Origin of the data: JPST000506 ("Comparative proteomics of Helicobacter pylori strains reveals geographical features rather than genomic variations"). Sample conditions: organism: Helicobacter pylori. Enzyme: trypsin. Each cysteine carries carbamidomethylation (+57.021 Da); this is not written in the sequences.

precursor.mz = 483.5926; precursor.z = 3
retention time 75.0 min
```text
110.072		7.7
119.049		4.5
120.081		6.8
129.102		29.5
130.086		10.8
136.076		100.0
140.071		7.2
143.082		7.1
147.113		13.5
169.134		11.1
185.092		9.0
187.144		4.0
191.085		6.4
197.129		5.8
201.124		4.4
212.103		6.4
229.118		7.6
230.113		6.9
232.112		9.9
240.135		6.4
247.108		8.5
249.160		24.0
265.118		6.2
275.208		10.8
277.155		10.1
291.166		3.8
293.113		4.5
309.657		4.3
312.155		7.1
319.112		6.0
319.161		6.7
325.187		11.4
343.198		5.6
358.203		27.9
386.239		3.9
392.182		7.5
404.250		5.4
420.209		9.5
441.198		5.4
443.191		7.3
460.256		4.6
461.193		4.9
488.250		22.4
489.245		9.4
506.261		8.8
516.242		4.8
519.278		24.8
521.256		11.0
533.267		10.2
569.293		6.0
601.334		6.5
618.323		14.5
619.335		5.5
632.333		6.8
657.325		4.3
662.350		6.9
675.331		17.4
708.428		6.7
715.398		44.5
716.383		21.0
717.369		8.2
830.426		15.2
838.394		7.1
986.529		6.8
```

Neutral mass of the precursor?
Mass (neutral) 1447.756 Da, computed as (m/z − 1.00728) × 3.

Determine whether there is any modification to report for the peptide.
No, none.

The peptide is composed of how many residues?
The peptide has 12 residues.

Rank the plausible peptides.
{"QTLYIDPVDEKK": 0.99}

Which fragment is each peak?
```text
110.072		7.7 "n/a"
119.049		4.5 "n/a"
120.081		6.8 "n/a"
129.102		29.5 "y1-H2O"
130.086		10.8 "y1-NH3"
136.076		100.0 "Imm-Y"
140.071		7.2 "n/a"
143.082		7.1 "n/a"
147.113		13.5 "y1"
169.134		11.1 "internal PV-CO"
185.092		9.0 "n/a"
187.144		4.0 "n/a"
191.085		6.4 "n/a"
197.129		5.8 "internal PV"
201.124		4.4 "internal ID-CO"
212.103		6.4 "b2-H2O"
229.118		7.6 "internal ID"
230.113		6.9 "b2"
232.112		9.9 "n/a"
240.135		6.4 "n/a"
247.108		8.5 "n/a"
249.160		24.0 "internal LY-CO"
265.118		6.2 "n/a"
275.208		10.8 "y2"
277.155		10.1 "internal LY"
291.166		3.8 "n/a"
293.113		4.5 "n/a"
309.657		4.3 "n/a"
312.155		7.1 "internal DPV"
319.112		6.0 "n/a"
319.161		6.7 "n/a"
325.187		11.4 "b3-H2O"
343.198		5.6 "b3"
358.203		27.9 "y6++"
386.239		3.9 "y3-H2O"
392.182		7.5 "n/a"
404.250		5.4 "y3"
420.209		9.5 "n/a"
441.198		5.4 "internal PVDE"
443.191		7.3 "n/a"
460.256		4.6 "n/a"
461.193		4.9 "n/a"
488.250		22.4 "b4-H2O"
489.245		9.4 "n/a"
506.261		8.8 "b4"
516.242		4.8 "n/a"
519.278		24.8 "y4"
521.256		11.0 "n/a"
533.267		10.2 "n/a"
569.293		6.0 "internal PVDEK"
601.334		6.5 "b5-H2O"
618.323		14.5 "n/a"
619.335		5.5 "n/a"
632.333		6.8 "n/a"
657.325		4.3 "n/a"
662.350		6.9 "n/a"
675.331		17.4 "n/a"
708.428		6.7 "n/a"
715.398		44.5 "y6"
716.383		21.0 "n/a"
717.369		8.2 "n/a"
830.426		15.2 "y7"
838.394		7.1 "n/a"
986.529		6.8 "n/a"
```
Probably mixed in: EYVSMYGPTTGDK (3+), giving b2 293.113, y3 319.161, b3 392.182, y4 420.209, y5 521.256, y7 675.331, y8 838.394